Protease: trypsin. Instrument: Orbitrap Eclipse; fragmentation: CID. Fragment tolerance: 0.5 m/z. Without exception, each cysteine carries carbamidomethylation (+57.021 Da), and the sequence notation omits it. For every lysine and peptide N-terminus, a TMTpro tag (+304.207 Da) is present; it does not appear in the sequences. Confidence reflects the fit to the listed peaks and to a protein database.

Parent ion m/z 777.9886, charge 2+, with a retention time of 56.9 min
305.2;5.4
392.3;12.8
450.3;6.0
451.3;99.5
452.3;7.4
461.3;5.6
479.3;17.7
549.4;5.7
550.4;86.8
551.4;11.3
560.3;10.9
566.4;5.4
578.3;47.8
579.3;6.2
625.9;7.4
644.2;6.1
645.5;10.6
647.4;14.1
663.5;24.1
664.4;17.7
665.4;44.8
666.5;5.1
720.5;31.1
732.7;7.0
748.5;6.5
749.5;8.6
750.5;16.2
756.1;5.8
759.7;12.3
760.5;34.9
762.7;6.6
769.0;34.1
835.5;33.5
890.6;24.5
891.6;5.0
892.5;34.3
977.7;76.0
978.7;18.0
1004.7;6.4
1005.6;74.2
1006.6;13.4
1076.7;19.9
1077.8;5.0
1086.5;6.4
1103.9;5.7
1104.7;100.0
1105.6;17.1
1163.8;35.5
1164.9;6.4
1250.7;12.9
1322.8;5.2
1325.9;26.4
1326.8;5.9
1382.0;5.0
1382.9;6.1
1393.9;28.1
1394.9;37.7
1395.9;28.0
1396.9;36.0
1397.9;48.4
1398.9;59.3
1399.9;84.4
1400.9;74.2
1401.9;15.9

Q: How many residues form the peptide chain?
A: A total of 10 residues.

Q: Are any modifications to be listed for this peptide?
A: None to report.

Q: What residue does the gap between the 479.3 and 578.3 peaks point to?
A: The distance between the peaks is 99.0, which fits the residue mass of valine (V), 99.1.

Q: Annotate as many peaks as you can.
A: {"y(3) +IVK": 663.5, "y(4) +G": 720.5, "y(6) +LG": 890.6, "y(7) +S": 977.7, "y(8) +V": 1076.7, "y(9) +S": 1163.8, "b(1) +S": 392.3, "b(2) +S": 479.3, "b(3) +V": 578.3, "b(4) +S": 665.4, "b(6) +LG": 835.5, "b(7) +G": 892.5, "b(8) +I": 1005.6, "b(9) +V": 1104.7, "y(3)-H2O": 645.5, "b(2)-H2O": 461.3, "b(3)-H2O": 560.3, "b(4)-H2O": 647.4, "a(5)": 750.5, "y(1) or a(2)": 451.3, "y(2) or a(3)": 550.4, "b(5)-H2O or y(5)-NH3": 760.5, "precursor-H2O++": 769.0, "b(3) M+1": 579.3, "b(4) M+1": 666.5, "y(6) M+1": 891.6, "y(7) M+1": 978.7, "b(8) M+1": 1006.6, "y(8) M+1": 1077.8, "b(9) M+1": 1105.6, "y(9) M+1": 1164.9}

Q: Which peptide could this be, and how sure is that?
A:
1) SSVSLGGIVK: 99%

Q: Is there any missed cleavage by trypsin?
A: None present.

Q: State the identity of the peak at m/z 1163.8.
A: The identity of the m/z 1163.8 peak is y(9): the last 9 residues (SVSLGGIVK), charge 1+.

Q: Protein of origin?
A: Regulator of G-protein signaling 9 (RGS9, O75916), residues 243 to 252.

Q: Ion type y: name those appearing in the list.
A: y3, y4, y6, y7, y8 and y9.